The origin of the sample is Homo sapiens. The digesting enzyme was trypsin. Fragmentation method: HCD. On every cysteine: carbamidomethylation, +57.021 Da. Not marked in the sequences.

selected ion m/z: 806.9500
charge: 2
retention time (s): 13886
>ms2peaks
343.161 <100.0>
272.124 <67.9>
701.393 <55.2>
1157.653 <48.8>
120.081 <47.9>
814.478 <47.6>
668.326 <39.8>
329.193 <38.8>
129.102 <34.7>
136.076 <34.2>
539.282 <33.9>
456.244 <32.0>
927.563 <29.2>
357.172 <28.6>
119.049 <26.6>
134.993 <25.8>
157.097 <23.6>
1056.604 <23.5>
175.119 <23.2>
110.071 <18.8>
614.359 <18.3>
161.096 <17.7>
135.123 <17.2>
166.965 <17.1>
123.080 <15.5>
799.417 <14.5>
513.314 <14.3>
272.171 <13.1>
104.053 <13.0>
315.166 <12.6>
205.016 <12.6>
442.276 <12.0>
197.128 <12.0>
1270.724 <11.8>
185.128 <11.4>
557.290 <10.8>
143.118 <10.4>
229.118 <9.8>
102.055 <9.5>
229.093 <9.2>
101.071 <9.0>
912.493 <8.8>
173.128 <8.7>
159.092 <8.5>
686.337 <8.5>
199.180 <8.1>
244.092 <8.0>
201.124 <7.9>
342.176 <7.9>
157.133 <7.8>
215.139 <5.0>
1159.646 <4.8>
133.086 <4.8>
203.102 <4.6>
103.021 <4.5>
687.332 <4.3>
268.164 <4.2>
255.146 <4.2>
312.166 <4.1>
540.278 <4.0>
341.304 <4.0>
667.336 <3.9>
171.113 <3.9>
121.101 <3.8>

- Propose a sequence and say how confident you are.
  (+43.01)-LDALTELLSTALGPR [99%]

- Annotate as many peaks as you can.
  - 175.119: y1
- 272.171: y2
- 329.193: y3
- 442.276: y4
- 513.314: y5
- 614.359: y6
- 701.393: y7
- 814.478: y8
- 927.563: y9
- 1056.604: y10
- 1157.653: y11
- 1270.724: y12
- 157.097: b1
- 272.124: b2
- 343.161: b3
- 456.244: b4
- 557.290: b5
- 686.337: b6
- 799.417: b7
- 255.146: y2-NH3
- 312.166: y3-NH3
- 539.282: b5-H2O
- 668.326: b6-H2O
- 129.102: a1
- 315.166: a3
- 143.118: internal LG-CO
- 157.133: internal AL-CO
- 171.113: internal LG
- 173.128: internal LS-CO
- 185.128: internal AL
- 197.128: internal LT-H2O
- 201.124: internal LS
- 215.139: internal LT
- 268.164: internal LGP
- 102.055: imm. E